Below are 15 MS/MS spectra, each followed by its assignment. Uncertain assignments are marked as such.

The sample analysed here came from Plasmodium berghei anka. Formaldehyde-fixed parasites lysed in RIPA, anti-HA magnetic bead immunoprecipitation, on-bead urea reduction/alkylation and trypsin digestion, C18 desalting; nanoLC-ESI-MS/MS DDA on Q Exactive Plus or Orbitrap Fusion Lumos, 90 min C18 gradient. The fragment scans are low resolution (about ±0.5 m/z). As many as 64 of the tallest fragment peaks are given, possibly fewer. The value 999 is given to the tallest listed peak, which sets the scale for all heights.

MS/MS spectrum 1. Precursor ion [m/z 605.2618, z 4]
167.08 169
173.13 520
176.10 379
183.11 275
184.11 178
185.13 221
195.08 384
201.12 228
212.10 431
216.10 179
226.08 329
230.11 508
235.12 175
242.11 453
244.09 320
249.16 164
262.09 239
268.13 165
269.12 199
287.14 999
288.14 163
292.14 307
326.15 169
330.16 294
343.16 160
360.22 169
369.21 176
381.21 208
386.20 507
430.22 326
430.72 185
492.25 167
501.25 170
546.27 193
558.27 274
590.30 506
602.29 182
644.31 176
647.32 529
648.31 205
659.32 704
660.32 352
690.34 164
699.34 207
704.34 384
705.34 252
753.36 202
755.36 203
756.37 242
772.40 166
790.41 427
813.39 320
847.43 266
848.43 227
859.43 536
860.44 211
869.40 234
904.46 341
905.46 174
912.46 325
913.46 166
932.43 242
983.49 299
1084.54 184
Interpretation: none found

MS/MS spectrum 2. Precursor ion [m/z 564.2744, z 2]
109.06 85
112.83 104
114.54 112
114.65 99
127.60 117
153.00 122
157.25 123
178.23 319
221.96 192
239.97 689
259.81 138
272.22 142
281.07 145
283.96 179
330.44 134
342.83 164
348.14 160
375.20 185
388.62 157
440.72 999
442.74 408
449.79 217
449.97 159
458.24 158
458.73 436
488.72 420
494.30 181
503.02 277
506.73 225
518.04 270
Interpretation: not identified

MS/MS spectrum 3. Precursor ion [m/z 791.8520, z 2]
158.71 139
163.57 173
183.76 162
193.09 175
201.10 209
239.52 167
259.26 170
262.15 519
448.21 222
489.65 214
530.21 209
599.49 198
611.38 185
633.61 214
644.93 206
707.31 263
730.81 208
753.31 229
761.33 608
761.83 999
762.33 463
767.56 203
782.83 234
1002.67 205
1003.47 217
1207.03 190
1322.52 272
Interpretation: IFN[Deamidated]ISGKN[Deamidated]T[Phospho]LGT[Phospho]R, 0.35; IFNISGKN[Deamidated]T[Phospho]LGT[Phospho]R with an M+1 precursor, 0.25; IFN[Deamidated]IS[Phospho]GKN[Deamidated]T[Phospho]LGTR, 0.15; IFN[Deamidated]ISGKNT[Phospho]LGT[Phospho]R with an M+1 precursor, 0.10
Fragment annotation (first sequence): b6 633.61, y5 707.31, b7 761.33, prec-H2O 2+ 782.83, y11 1322.52

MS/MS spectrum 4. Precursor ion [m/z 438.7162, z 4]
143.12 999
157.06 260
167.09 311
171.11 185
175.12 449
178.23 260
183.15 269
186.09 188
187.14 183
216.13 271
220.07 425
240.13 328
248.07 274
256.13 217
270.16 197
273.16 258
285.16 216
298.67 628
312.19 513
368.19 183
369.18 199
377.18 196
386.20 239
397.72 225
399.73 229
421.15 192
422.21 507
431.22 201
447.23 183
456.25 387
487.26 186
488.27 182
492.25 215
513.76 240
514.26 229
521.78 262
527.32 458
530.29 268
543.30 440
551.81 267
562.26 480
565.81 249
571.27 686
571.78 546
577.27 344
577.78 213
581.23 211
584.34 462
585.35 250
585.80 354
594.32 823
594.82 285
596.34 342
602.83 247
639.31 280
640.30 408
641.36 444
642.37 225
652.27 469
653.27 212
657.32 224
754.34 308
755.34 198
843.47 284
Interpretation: not identified

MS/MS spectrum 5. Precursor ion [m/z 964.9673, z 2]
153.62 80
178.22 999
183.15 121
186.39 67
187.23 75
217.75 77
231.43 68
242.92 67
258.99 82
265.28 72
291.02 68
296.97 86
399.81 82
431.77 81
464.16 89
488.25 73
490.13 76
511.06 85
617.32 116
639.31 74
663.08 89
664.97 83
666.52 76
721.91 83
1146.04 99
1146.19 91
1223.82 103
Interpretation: no confident match

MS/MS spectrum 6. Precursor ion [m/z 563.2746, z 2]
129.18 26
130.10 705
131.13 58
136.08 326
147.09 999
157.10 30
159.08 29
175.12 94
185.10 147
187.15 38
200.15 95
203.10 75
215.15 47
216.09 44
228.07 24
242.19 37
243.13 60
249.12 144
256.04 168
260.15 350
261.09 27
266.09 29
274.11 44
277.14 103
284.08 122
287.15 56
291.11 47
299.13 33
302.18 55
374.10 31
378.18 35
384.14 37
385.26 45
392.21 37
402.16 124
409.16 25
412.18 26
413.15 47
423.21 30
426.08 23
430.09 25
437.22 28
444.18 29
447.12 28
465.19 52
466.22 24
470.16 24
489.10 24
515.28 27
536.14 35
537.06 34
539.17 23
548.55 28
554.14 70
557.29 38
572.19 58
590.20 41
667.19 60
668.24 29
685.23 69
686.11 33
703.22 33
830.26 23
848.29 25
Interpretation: LS[Phospho]KYMYLK, 0.75; LSKY[Phospho]MYLK, 0.20
These differ only in where the modification sits.
Fragment annotation (first sequence): y1-NH3 130.10, immonium Y 136.08, y1 147.09, y2-H2O 242.19, y2-NH3 243.13, y2 260.15, b3-NH3 392.21, b3 409.16, y3 423.21, b4 572.19, b5-H2O 685.23, b5 703.22, b6-H2O 848.29

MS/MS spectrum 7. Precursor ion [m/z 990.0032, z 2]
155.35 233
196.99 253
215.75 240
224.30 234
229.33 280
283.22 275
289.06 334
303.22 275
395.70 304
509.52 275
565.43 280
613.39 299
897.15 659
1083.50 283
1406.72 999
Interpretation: unidentified

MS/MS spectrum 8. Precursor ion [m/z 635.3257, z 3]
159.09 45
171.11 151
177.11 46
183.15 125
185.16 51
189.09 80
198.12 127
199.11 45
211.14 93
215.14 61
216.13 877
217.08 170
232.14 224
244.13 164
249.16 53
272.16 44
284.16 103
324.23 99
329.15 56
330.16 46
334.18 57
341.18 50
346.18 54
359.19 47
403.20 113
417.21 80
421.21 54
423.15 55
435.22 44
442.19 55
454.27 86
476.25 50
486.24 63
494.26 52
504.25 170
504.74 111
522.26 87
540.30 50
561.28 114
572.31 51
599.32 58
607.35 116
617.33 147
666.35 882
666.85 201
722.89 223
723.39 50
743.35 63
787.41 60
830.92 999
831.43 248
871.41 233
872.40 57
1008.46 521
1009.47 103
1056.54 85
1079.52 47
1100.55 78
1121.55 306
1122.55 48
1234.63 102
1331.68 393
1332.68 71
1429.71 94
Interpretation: EHSIVN[Deamidated]TLILLN[Deamidated]LT[Phospho]NK, 0.70; EHSIVN[Deamidated]TLILLNLT[Phospho]N[Deamidated]K, 0.20
These differ only in where the modification sits.
Fragment annotation (first sequence): y2-NH3 244.13, b2-H2O 249.16, b6 2+ 341.18, y3 442.19, b9 2+ 504.74, b10 2+ 561.28, y5-H3PO4 572.31, b12-H2O 2+ 666.35, b13-H2O 2+ 722.89, b15-H3PO4 2+ 830.92, b9 1008.46, b10 1121.55, b11 1234.63, b12-H2O 1331.68

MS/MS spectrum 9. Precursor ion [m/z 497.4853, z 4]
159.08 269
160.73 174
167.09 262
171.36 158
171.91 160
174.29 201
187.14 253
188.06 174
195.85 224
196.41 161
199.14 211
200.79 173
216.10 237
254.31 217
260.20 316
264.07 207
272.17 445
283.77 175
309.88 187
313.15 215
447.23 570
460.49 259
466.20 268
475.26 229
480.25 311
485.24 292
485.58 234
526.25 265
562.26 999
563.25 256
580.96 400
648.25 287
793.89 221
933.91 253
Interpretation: not identified

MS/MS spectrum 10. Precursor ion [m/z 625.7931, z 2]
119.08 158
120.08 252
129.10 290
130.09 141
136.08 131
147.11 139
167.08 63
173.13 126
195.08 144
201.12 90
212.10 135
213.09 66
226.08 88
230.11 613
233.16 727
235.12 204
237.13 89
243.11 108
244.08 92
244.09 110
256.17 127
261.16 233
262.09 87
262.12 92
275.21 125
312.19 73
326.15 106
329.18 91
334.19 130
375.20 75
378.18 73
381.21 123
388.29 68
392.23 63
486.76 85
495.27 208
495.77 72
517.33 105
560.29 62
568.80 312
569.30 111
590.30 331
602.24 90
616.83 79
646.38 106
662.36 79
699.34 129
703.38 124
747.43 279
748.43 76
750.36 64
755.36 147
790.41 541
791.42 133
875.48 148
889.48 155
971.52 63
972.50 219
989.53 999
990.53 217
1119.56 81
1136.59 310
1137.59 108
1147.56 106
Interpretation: IFNKEY[Phospho]IDK with an M+1 precursor, 0.80; IFN[Deamidated]KEY[Phospho]IDK, 0.10
The extra dalton could be deamidation or an isotope peak.
Fragment annotation (first sequence): immonium F 120.08, y1-H2O 129.10, y1 147.11, a2 233.16, b2 261.16, y8 2+ 568.80, y5 747.43, y5 iso1 748.43, y6 or b6 875.48, y7-NH3 972.50, y7 989.53, y7 iso1 990.53, y8-NH3 1119.56, y8 1136.59, y8 iso1 1137.59

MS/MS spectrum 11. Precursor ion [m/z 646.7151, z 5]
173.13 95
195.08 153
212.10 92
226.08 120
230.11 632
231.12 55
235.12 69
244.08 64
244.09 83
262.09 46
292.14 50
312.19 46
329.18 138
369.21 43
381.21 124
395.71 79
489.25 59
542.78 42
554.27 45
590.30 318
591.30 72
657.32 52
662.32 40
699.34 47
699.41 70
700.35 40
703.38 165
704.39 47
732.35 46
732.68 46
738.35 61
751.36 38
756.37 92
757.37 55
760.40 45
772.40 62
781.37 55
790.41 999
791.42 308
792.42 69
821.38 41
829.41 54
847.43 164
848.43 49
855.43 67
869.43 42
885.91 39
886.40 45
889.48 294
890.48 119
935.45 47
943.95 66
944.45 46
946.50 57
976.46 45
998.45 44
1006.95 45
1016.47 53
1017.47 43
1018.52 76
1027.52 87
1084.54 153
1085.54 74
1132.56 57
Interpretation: none found

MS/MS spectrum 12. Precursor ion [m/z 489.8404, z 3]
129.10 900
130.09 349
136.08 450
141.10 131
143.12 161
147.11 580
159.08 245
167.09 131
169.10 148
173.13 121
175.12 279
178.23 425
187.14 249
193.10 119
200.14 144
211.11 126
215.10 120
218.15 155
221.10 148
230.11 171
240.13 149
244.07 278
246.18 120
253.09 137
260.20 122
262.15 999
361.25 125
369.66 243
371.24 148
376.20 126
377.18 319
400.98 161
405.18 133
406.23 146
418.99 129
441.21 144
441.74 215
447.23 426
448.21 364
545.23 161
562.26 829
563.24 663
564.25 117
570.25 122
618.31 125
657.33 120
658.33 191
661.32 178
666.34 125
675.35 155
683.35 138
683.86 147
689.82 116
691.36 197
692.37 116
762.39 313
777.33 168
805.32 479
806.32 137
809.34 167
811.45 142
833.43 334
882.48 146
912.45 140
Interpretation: Y[Phospho]M[Oxidation]DKGNN[Deamidated]GDNN[Deamidated]K, 0.60; Y[Phospho]M[Oxidation]DKGNNGDN[Deamidated]N[Deamidated]K, 0.15; Y[Phospho]M[Oxidation]DKGN[Deamidated]NGDNN[Deamidated]K, 0.10; Y[Phospho]M[Oxidation]DKGNNGDNN[Deamidated]K with an M+1 precursor, 0.05
Fragment annotation (first sequence): y1-H2O 129.10, y1 147.11, y4 2+ 246.18, y2 262.15, y3 376.20, b11 2+ 661.32, b5 691.36, b5 iso1 692.37, y7 777.33, b6 805.32, b6 iso1 806.32

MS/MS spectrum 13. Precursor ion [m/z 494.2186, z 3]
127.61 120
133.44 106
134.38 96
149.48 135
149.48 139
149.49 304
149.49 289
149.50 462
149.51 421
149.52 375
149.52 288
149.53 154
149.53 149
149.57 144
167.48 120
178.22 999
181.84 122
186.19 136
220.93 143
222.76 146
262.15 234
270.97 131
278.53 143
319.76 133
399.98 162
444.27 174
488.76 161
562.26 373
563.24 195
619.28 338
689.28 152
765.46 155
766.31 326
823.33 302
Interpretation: no reliable match

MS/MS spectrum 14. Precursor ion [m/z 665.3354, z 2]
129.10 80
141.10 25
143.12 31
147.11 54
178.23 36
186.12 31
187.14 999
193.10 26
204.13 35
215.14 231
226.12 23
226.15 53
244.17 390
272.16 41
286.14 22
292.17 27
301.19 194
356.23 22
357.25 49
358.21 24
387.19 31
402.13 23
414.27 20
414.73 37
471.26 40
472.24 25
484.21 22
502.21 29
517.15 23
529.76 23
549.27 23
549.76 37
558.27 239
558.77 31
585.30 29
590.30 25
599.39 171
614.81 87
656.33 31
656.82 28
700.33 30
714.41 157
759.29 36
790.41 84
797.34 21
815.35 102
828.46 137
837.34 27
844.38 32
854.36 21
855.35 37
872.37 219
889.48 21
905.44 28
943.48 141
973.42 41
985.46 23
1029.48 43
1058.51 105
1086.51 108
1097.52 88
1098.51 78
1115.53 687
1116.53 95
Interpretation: no confident match

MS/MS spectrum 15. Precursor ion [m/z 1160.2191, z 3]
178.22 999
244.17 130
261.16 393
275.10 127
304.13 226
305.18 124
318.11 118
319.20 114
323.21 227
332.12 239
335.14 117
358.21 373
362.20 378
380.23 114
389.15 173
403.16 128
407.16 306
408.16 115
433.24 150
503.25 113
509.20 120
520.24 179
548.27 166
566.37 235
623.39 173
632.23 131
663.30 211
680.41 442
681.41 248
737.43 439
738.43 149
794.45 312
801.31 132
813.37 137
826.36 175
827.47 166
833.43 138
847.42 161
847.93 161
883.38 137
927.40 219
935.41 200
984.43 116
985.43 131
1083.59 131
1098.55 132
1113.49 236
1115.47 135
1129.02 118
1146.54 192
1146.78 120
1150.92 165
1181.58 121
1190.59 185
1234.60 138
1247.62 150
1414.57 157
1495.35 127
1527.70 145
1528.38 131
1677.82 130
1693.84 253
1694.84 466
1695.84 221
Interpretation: no peptide assigned